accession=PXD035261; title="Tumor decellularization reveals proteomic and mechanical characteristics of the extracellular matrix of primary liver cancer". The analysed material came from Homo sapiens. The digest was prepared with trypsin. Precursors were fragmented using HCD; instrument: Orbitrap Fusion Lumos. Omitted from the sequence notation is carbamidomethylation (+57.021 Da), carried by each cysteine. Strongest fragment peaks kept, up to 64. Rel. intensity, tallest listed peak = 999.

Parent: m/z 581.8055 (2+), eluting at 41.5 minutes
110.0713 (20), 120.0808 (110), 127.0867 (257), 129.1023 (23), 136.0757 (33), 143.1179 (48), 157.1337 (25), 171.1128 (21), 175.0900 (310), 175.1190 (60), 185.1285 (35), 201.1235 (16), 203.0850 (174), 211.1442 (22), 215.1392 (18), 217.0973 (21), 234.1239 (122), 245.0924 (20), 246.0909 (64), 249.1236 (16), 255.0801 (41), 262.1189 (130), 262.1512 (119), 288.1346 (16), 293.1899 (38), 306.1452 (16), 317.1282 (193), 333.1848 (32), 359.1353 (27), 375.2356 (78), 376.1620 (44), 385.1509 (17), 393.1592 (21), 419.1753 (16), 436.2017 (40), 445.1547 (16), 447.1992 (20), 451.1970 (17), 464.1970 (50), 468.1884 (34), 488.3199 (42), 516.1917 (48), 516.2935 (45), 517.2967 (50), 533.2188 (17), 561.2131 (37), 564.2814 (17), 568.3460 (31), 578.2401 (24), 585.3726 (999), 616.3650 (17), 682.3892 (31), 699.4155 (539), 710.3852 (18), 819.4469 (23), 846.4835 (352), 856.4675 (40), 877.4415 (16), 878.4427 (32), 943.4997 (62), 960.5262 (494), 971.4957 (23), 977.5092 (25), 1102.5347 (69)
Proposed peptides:
1) AMNFNPIISR, probability 0.99
Formula: C51H83N15O14S | Precursor mass error: -0.0 ppm | Bond coverage: 8 of 9 | Protein match: NAD(P)H dehydrogenase [quinone] 1 (NQO1, P15559) | Residues: 44-53 | Termini: one end was not made by the enzyme
What each peak is: y1 175.1190; y2 262.1512; y3 375.2356; y4 488.3199; y5 585.3726; y5++ 293.1899; y6 699.4155; y7 846.4835; y8 960.5262; b2 203.0850; b3 317.1282; b4 464.1970; b5 578.2401; y5-NH3 568.3460; y6-NH3 682.3892; y8-NH3 943.4997; b5-NH3 561.2131; a2 175.0900; a4 436.2017; int(IS) 201.1235; int(PI) 211.1442; int(NF-CO) 234.1239; int(MN) 246.0909; int(NF) 262.1189; int(NFN) 376.1620; int(MNF) 393.1592; immonium F 120.0808